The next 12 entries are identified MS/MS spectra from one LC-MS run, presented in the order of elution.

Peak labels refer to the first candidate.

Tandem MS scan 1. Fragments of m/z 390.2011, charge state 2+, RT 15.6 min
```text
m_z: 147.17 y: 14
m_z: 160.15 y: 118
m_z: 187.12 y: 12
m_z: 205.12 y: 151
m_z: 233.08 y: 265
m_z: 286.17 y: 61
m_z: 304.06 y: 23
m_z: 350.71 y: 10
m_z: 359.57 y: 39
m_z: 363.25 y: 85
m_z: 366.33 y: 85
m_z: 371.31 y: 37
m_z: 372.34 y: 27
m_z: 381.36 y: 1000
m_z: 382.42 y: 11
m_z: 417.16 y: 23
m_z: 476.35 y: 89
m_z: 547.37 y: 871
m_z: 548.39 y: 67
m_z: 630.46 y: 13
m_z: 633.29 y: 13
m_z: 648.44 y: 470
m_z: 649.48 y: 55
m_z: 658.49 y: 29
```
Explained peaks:
ion	m/z
y1 +K	147.17
y3 +TD	363.25
y4 +I	476.35
y5 +A	547.37
y6 +T	648.44
b2 +MT	233.08
b3 +A	304.06
b4 +I	417.16
b6 +TD	633.29
b3-18	286.17
a2	205.12
p-18(2+)	381.36
y5 iso1	548.39
y6 iso1	649.48
Candidates, best first: {"MTAITDK": "99%"}
Modified residues: none | Explained intensity: 89% | Protein's organism: Bacteroides thetaiotaomicron

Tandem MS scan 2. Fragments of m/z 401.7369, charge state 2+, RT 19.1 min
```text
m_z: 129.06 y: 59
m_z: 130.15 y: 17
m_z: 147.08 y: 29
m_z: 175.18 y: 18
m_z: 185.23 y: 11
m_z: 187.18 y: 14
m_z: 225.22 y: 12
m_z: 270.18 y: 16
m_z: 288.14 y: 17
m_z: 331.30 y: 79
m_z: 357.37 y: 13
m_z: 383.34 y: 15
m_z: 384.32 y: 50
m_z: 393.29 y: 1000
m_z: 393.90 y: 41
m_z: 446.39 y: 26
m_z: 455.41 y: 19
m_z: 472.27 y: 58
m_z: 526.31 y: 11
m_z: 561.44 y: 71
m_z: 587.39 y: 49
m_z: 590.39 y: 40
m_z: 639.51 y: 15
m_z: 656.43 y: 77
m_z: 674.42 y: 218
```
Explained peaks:
ion	m/z
y1 +K	147.08
y3 +AI	331.30
y4 +D	446.39
y5 +D	561.44
y6 +L	674.42
b4	472.27
y1-18	129.06
b2-17	225.22
Candidates, best first: {"KLDDAIK": "99%"}
Modified residues: none | Explained intensity: 28% | Protein's organism: Bacteroides thetaiotaomicron

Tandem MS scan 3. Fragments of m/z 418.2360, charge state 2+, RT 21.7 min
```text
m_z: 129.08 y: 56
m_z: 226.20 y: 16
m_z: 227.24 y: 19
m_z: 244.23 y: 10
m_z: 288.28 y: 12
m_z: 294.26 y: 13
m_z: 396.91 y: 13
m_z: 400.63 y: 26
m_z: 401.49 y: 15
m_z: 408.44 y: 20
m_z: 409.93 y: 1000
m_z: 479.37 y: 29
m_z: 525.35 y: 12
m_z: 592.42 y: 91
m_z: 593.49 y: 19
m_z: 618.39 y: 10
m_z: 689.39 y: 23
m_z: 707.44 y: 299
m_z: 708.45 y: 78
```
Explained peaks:
ion	m/z
y2 +FK	294.26
y3 +N	408.44
y4 +A	479.37
y5 +I	592.42
y6 +D	707.44
b2 +KD	244.23
y1-18	129.08
b2-18	226.20
b5-17	525.35
y5 iso1	593.49
y6 iso1	708.45
Candidates, best first: {"KDIANFK": "99%"}
Modified residues: none | Explained intensity: 37% | Protein's organism: Bacteroides thetaiotaomicron

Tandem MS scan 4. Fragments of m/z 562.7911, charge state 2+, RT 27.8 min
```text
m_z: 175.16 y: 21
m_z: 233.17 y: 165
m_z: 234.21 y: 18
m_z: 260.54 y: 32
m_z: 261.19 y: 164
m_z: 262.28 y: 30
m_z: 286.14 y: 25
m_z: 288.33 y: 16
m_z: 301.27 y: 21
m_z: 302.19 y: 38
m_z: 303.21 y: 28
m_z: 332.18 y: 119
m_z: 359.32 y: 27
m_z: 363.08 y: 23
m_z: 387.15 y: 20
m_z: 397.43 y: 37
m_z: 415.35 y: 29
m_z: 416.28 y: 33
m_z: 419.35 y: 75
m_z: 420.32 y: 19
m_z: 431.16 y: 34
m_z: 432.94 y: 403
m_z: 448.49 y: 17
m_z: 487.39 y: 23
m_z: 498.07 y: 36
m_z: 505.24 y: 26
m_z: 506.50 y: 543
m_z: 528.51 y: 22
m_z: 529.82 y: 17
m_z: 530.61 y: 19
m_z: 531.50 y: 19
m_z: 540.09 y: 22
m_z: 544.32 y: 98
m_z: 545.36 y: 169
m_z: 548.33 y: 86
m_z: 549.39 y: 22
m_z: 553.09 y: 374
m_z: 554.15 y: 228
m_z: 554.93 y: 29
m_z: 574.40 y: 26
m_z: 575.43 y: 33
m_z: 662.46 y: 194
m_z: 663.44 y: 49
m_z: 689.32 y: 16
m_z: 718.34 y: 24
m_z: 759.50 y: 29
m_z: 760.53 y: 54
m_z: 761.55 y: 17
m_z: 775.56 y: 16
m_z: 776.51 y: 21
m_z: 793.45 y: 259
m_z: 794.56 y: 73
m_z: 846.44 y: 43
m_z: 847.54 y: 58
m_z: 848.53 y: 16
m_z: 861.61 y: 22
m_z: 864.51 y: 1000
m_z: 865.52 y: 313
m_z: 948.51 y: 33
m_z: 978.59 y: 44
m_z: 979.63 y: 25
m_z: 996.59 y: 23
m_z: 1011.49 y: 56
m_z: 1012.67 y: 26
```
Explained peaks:
ion	m/z
y4	419.35
y5 +E	548.33
y6 +N	662.46
y8 +AM	864.51
y8(2+)	432.94
y9 +F	1011.49
y9(2+)	506.50
b2 +IF	261.19
b9	978.59
y8-18	846.44
y8-17	847.54
b6-17	689.32
a2	233.17
b3 or y3	332.18
y7 or b7	793.45
y4 iso1	420.32
y6 iso1	663.44
y8-17 iso1	848.53
y8 iso1	865.52
b9 iso1	979.63
y9 iso1	1012.67
Candidates, best first: {"IFAMNESGKK": "99%"}
Modified residues: none | Explained intensity: 66% | Protein's organism: Bacteroides thetaiotaomicron

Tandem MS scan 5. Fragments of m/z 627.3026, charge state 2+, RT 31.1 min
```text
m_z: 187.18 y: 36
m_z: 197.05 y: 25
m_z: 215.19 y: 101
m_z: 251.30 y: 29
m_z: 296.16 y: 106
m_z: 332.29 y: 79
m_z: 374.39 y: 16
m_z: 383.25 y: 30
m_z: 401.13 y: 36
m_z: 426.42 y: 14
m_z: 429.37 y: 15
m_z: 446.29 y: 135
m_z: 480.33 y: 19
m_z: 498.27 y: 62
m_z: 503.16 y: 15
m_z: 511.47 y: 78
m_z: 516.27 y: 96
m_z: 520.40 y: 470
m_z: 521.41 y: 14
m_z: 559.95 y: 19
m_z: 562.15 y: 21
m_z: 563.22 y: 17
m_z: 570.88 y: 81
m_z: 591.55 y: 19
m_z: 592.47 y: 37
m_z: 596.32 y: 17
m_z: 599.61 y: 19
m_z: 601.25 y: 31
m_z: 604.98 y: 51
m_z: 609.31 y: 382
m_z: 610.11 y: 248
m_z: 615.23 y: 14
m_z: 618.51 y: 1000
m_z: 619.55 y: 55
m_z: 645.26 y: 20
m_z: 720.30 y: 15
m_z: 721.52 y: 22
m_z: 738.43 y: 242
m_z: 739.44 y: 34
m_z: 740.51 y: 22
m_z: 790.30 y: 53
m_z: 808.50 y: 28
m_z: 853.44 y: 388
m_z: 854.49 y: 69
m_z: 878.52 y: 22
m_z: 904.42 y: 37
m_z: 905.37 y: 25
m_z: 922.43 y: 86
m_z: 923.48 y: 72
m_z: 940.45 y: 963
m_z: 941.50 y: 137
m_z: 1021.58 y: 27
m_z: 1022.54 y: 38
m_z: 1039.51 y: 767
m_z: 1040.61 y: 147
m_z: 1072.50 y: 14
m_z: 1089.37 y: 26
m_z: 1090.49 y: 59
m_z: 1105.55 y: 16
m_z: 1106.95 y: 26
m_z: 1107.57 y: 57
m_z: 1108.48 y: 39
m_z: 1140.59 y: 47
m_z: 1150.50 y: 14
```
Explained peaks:
ion	m/z
y3 +GQK	332.29
y4 +N	446.29
y5 +Y	609.31
y6 +E	738.43
y7 +D	853.44
y8 +S	940.45
y9 +V	1039.51
y9(2+)	520.40
y10 +T	1140.59
y10(2+)	570.88
b2 +LT	215.19
b5 +VSD	516.27
b7 +EY	808.50
b8 +N	922.43
b10 +GQ	1107.57
y9-18	1021.58
y9-17	1022.54
b2-18	197.05
b3-18	296.16
b4-18	383.25
b5-18	498.27
b8-18	904.42
b10-17	1090.49
a2	187.18
p-18(2+)	618.51
y6 iso1	739.44
y7 iso1	854.49
y8 iso1	941.50
y9 iso1	1040.61
b10 iso1	1108.48
Candidates, best first: {"LTVSDEYNGQK": "99%"}
Modified residues: none | Explained intensity: 84% | Protein's organism: Bacteroides thetaiotaomicron

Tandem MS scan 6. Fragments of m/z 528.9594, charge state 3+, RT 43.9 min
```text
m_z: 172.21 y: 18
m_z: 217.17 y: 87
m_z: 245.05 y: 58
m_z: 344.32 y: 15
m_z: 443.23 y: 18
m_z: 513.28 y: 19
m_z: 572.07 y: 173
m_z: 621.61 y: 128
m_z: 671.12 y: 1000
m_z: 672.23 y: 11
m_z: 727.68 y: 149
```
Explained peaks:
ion	m/z
y10(2+)	572.07
y11(2+) +V	621.61
y12(2+) +V	671.12
y13(2+) +I	727.68
b2 +MI	245.05
b4 +VV	443.23
a2	217.17
Candidates, best first: {"MIVVPVKEGENIEK": "90%"}
Modified residues: none | Explained intensity: 96% | Protein's organism: Bacteroides thetaiotaomicron

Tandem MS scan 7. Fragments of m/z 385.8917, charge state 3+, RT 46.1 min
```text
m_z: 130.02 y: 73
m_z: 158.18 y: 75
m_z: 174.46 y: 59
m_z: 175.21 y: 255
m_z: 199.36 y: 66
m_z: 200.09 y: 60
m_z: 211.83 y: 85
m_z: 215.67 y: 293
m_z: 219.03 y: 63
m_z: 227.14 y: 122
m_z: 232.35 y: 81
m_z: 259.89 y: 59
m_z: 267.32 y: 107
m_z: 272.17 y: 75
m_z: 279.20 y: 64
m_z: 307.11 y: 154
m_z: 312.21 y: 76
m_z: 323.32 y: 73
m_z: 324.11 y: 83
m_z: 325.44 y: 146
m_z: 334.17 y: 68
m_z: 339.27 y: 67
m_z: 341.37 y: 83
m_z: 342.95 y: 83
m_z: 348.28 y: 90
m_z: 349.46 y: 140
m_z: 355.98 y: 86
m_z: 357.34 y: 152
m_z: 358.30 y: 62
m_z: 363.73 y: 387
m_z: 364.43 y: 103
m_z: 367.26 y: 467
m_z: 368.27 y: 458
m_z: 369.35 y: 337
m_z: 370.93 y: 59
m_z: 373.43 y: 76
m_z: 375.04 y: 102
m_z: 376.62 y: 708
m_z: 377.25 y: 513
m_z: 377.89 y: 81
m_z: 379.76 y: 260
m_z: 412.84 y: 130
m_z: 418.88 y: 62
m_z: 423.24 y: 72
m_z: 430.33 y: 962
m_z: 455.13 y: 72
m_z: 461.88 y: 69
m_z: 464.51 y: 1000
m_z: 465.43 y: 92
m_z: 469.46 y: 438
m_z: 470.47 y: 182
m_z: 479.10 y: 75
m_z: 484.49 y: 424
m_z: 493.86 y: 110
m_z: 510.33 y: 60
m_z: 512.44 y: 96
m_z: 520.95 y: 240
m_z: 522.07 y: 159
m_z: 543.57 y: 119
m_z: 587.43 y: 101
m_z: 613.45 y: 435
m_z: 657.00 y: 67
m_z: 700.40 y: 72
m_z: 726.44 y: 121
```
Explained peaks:
ion	m/z
y4	430.33
y4(2+)	215.67
y5 +I	543.57
y5(2+)	272.17
b4	484.49
b5 +E	613.45
b6 +I	726.44
b6(2+)	363.73
Candidates, best first: {"KLEIEIPEGK": "90%"}
Modified residues: none | Explained intensity: 24%

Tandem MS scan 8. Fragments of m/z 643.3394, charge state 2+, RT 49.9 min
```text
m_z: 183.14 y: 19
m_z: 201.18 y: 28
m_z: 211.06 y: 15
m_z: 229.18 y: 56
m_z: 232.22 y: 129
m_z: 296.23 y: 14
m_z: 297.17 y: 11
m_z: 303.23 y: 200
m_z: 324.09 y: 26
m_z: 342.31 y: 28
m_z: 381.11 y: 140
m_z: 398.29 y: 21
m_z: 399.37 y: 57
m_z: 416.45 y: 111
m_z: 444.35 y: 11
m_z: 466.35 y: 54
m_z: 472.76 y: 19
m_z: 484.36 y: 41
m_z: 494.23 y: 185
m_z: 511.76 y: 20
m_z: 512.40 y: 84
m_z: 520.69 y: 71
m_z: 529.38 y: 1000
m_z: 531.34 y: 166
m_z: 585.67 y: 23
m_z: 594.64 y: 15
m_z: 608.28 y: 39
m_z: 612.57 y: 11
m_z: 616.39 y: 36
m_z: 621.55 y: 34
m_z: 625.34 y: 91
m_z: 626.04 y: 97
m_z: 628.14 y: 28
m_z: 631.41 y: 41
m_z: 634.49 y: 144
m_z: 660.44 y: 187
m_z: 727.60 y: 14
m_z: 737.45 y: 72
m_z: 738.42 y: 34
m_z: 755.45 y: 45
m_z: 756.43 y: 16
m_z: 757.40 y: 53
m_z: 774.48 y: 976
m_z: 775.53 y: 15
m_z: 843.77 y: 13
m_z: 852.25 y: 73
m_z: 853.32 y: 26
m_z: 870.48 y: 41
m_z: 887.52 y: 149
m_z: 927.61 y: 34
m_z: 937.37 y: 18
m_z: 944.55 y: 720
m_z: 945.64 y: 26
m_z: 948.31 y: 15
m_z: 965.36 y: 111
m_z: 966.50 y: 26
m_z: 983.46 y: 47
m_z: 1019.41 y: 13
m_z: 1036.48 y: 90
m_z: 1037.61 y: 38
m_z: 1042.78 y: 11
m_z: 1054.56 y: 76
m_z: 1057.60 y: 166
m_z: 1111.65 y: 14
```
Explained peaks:
ion	m/z
y2 +GR	232.22
y3 +A	303.23
y4 +I	416.45
y5 +D	531.34
y6 +E	660.44
y7 +N	774.48
y8 +L	887.52
y9 +G	944.55
y10 +I	1057.60
y10(2+)	529.38
b2 +EV	229.18
b3 +I	342.31
b5 +GL	512.40
b7 +NE	755.45
b9 +DI	983.46
b10 +A	1054.56
b11 +G	1111.65
y4-18	398.29
y7-17	757.40
y9-17	927.61
b5-18	494.23
b7-18	737.45
b10-18	1036.48
a2	201.18
a5	484.36
p-18(2+)	634.49
y7 iso1	775.53
y9 iso1	945.64
Candidates, best first: {"EVIGLNEDIAGR": "99%"}
Modified residues: none | Explained intensity: 79% | Protein's organism: Bacteroides thetaiotaomicron

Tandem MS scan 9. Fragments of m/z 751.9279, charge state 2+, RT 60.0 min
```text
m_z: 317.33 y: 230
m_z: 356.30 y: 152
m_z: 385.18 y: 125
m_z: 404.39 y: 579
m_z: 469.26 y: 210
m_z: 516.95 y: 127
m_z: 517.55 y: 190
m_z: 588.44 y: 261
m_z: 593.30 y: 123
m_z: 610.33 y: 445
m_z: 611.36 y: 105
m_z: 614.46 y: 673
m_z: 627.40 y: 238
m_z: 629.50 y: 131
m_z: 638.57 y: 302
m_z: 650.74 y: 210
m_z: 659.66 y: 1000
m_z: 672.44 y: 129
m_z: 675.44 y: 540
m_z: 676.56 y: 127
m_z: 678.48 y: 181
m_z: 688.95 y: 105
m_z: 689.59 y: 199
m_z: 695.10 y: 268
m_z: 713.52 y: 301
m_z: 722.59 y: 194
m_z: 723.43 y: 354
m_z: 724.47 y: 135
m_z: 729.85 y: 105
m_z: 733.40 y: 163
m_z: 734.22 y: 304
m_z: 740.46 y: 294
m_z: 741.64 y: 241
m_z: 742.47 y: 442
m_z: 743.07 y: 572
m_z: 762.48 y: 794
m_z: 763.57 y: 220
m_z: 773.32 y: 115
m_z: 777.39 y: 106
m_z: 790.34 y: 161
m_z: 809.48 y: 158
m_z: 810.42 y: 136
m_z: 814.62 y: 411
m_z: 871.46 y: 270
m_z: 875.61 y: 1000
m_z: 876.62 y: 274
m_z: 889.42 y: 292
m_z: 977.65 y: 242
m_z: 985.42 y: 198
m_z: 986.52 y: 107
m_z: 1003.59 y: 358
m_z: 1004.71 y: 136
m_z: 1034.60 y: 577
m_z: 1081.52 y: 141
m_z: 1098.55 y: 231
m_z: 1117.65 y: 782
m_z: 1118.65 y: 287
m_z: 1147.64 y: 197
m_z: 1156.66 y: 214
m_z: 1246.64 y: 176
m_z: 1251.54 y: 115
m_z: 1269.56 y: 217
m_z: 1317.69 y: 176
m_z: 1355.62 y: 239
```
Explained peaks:
ion	m/z
y6	614.46
y7 +V	713.52
y8 +T	814.62
y9 +Y	977.65
y10 +G	1034.60
y11 +L	1147.64
y12(2+) +Q	638.57
y13(2+) +I	695.10
b3 +NIQ	356.30
b4 +L	469.26
b7 +GYT	790.34
b8 +V	889.42
b11 +PAV	1156.66
b6-17	672.44
b8-18	871.46
p-18(2+)	743.07
Candidates, best first: {"NIQLGYTVPAVISK": "99%"}
Modified residues: none | Explained intensity: 27%

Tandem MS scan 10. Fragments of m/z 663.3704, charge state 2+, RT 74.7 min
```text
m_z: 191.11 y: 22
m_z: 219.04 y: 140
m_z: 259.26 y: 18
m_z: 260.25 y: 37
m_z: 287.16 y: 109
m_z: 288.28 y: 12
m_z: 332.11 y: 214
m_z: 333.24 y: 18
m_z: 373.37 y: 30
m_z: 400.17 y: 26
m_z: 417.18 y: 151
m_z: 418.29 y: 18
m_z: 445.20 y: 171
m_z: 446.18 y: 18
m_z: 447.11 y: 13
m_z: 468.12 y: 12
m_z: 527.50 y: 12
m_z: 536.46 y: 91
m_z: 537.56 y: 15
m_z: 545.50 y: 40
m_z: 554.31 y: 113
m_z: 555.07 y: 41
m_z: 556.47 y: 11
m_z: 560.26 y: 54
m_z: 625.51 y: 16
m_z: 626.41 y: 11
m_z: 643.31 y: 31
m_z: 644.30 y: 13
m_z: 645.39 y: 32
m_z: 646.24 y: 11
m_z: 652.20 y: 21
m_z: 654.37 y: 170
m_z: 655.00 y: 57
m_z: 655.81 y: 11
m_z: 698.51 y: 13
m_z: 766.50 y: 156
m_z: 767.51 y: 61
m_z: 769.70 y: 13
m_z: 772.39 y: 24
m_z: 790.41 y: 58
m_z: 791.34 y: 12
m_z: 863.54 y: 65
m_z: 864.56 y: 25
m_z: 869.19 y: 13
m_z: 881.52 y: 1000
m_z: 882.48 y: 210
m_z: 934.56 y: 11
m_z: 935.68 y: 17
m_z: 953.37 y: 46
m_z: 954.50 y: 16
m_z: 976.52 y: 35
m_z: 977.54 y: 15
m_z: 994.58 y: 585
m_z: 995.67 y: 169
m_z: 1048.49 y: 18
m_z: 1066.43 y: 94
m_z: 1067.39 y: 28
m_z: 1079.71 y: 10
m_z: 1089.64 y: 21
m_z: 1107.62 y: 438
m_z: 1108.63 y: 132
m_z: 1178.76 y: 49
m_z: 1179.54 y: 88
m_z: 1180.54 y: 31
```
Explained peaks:
ion	m/z
y2 +LK	260.25
y3 +I	373.37
y4 +Y	536.46
y6 +TE	766.50
y7 +D	881.52
y8 +I	994.58
y9 +L	1107.62
y9(2+)	554.31
y10 +A	1178.76
b2 +FA	219.04
b3 +L	332.11
b4 +I	445.20
b5 +D	560.26
b7 +TE	790.41
b8 +Y	953.37
b9 +I	1066.43
b10 +L	1179.54
y7-18	863.54
y8-18	976.52
y9-18	1089.64
b6-18	643.31
b7-18	772.39
a2	191.11
a4	417.18
p-18(2+)	654.37
b4 iso1	446.18
y4 iso1	537.56
b6-18 iso1	644.30
y6 iso1	767.51
b7 iso1	791.34
y7 iso1	882.48
b8 iso1	954.50
y8 iso1	995.67
b9 iso1	1067.39
y9 iso1	1108.63
b10 iso1	1180.54
Candidates, best first: {"FALIDTEYILK": "99%"}
Modified residues: none | Explained intensity: 88%

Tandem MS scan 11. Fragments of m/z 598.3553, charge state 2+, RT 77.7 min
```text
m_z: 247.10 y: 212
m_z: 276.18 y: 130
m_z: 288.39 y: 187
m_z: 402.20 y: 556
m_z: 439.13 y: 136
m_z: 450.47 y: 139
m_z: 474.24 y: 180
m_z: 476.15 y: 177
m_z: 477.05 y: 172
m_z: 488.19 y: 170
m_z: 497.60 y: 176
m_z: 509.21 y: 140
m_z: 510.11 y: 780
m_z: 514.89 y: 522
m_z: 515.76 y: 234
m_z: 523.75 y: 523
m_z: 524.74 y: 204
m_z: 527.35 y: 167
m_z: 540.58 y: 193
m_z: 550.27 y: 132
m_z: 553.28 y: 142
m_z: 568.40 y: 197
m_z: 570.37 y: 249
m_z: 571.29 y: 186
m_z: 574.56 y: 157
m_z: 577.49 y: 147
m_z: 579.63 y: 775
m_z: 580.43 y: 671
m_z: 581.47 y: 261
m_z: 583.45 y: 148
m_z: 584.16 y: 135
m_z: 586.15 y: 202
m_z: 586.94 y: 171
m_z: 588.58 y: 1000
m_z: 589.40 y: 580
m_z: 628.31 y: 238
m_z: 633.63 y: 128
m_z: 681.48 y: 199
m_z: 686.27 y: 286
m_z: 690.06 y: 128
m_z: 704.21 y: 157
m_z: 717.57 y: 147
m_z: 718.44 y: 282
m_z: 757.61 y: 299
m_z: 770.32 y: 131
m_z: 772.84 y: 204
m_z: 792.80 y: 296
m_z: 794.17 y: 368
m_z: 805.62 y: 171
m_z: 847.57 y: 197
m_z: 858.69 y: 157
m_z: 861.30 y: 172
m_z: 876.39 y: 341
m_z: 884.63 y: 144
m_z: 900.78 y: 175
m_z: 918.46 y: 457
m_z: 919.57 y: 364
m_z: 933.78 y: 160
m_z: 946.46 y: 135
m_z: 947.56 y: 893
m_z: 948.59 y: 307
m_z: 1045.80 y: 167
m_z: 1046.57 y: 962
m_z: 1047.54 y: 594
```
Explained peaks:
ion	m/z
y3 +NLR	402.20
y5 +LL	628.31
b4	439.13
b5 +E	568.40
b6 +L	681.48
b7 +L	794.17
b5-18	550.27
Candidates, best first: {"[Gln->pyro-Glu]-QLLTELLNLR": "90%"}
Modified residues: cyclisation to pyroglutamate on the N-terminus | Explained intensity: 10%

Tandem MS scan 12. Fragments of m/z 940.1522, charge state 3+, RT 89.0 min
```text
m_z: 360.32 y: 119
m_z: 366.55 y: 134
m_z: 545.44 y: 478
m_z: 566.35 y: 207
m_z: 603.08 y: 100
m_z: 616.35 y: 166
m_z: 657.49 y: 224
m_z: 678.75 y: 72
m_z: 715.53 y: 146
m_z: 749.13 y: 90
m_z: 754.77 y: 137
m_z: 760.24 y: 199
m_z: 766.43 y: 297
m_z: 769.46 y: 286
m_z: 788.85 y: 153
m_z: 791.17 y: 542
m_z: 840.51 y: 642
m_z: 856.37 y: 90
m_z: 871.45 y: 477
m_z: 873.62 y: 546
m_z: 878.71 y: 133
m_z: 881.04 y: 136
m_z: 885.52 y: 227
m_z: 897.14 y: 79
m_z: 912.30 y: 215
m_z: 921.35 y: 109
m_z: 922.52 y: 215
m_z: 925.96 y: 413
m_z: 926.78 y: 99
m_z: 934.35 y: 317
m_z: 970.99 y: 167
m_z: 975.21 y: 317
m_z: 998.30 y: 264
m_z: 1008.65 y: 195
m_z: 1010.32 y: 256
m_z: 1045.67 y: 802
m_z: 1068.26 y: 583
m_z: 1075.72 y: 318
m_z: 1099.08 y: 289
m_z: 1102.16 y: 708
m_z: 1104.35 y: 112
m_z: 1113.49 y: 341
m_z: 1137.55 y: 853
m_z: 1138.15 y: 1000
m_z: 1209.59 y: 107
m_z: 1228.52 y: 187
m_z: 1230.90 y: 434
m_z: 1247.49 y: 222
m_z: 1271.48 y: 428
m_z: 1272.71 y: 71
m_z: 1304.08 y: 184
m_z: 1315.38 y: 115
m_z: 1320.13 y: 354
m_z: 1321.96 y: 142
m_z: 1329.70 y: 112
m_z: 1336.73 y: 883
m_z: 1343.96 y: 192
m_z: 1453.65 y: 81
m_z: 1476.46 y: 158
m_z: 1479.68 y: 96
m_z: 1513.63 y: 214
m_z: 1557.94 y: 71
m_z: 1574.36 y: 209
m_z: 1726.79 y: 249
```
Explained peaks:
ion	m/z
y4	545.44
y5 +A	616.35
y8 +AAL	871.45
y11 +NFD	1247.49
y16(2+)	873.62
y17(2+) +P	922.52
b7	760.24
b9 +TN	975.21
b19(2+)	1010.32
b20(2+) +A	1045.67
b21(2+) +L	1102.16
b22(2+) +A	1137.55
b23(2+) +W	1230.90
b25(2+) +VL	1336.73
y14-17	1557.94
p-18(3+)	934.35
Candidates, best first: {"IGTYNPNTNPATVDLNFDAALAWVLK": "90%"}
Modified residues: none | Explained intensity: 39% | Protein's organism: Bacteroides thetaiotaomicron

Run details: The sample comes from Bacteroides thetaiotaomicron. The sample: strain: 3731. Enzymatic digestion was performed using trypsin. Acquisition: CID on LTQ Orbitrap Classic. Fragment tolerance: 0.5 m/z.